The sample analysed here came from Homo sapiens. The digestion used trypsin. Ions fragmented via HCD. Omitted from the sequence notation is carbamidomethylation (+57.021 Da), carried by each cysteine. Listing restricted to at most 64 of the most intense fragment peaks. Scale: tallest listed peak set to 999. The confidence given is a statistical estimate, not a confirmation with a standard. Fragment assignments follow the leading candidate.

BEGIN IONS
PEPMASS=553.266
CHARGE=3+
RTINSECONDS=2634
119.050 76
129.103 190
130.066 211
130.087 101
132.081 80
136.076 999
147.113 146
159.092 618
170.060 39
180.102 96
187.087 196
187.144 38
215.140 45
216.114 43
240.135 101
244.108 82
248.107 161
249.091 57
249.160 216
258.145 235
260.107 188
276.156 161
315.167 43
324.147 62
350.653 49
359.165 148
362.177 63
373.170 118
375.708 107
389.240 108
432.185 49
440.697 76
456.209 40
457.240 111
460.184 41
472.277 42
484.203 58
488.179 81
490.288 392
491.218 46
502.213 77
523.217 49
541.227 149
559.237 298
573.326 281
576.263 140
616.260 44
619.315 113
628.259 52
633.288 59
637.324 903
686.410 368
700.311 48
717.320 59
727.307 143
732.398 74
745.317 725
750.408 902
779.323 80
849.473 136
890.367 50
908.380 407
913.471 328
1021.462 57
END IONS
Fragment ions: y1-H2O = 129.103, y1-NH3 = 130.087, imm(Y) = 136.076, y1 = 147.113, imm(W) = 159.092, TL-CO internal = 187.144, TL internal = 215.140, GW-CO internal = 216.114, b2-H2O = 240.135, GW internal = 244.108, M(ox)T internal = 249.091, b2 = 258.145, y2 = 276.156, LM(ox)T internal = 362.177, b3 = 373.170, y6^2 = 375.708, y3 = 389.240, y7^2 = 457.240, y4-H2O = 472.277, b4-H2O = 484.203, DEGW internal = 488.179, y4 = 490.288, M(ox)TLE internal = 491.218, b4 = 502.213, b5-H2O = 541.227, b5 = 559.237, y5-CH4SO = 573.326, y5-H2O = 619.315, y5 = 637.324, y6-CH4SO = 686.410, a6 = 717.320, b6-H2O = 727.307, y6-H2O = 732.398, b6 = 745.317, y6 = 750.408, y7-CH4SO = 849.473, b7-H2O = 890.367, b7 = 908.380, y7 = 913.471, b8 = 1021.462
Hits:
1. KEDEGWYLM(ox)TLEK [98%]
Molecular formula: C74H112N16O25S; Monoisotopic mass: 1656.7705 Da; Matched intensity: 80%; From protein: Signaling lymphocytic activation molecule (SLAMF1, Q13291); Stretches of unproven order: K1-E2